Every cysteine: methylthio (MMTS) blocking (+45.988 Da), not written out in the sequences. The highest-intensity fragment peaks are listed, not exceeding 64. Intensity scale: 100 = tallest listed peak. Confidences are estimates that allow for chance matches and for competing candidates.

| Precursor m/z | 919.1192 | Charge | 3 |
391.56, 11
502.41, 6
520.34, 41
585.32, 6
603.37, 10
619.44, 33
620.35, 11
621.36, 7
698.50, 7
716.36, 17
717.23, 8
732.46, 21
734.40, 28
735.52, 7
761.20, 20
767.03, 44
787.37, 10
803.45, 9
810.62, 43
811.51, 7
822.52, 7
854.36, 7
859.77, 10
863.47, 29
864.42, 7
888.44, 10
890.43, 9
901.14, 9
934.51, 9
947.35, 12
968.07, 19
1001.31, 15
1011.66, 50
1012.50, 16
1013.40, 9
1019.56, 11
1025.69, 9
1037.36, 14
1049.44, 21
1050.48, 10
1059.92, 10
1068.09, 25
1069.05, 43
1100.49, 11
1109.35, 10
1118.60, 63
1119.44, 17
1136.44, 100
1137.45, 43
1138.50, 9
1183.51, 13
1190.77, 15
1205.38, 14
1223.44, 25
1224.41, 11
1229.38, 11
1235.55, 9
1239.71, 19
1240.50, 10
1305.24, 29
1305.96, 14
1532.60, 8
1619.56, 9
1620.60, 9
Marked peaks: 520.34 y(4), 619.44 y(5) +V, 732.46 y(6) +L, 863.47 y(7) +M, 934.51 y(8) +A, 1049.44 y(9) +D, 1235.55 y(11) +VS, 1532.60 y(14) +PEA, 767.03 y(14)++, 859.77 y(16)++ +VS, 968.07 y(18)++ +SE, 1011.66 y(19)++ +S, 1068.09 y(20)++ +I, 1190.77 y(23)++ +SSA, 734.40 b(7), 1037.36 b(10) +SSE, 1223.44 b(12) +VS, 761.20 b(15)++ +PEA, 854.36 b(17)++ +VS, 947.35 b(19)++ +DA, 1069.05 b(21)++ +ML, 1118.60 b(22)++ +V, 1183.51 b(23)++ +E, 1239.71 b(24)++ +L, 502.41 y(4)-H2O, 603.37 b(6)-H2O, 803.45 b(8)-H2O, 890.43 b(9)-H2O, 1019.56 b(10)-H2O, 716.36 b(7)-H2O or b(14)-H2O++, 810.62 y(15)++ or b(16)++, 1136.44 y(10) or b(11), 1619.56 y(15) or b(16), 620.35 y(5) isotope, 735.52 b(7) isotope, 864.42 y(7) isotope, 1050.48 y(9) isotope, 1224.41 b(12) isotope
Top hit: EFVSSAISSEVSPEAVSDAMLVELMK
Posterior probability: 0.99
Alternatives: none found
PTMs: none
Elemental formula: C119H195N27O43S2
Calculated monoisotopic mass: 2754.3344 Da
Precursor error: +0.5 ppm
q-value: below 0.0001
Protein: EF-hand domain-containing protein (BEMITA_LOCUS4677, A0A9P0F188)
Location: 70-95
Observed mass: 2754.336 Da
Order not fixed by the main ion series: E1-V3, S4-A6, S9-E10, V11-S12, P13-A15, V16-S17, M25-K26

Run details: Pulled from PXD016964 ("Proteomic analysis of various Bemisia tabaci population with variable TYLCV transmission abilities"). Sample origin: Bemisia tabaci. The sample: material: whole adult insects; medium: cotton seedlings. Proteolysis was carried out with trypsin. Acquired on LTQ Orbitrap Velos. Low-resolution MS/MS; allow 0.5 m/z on fragment masses.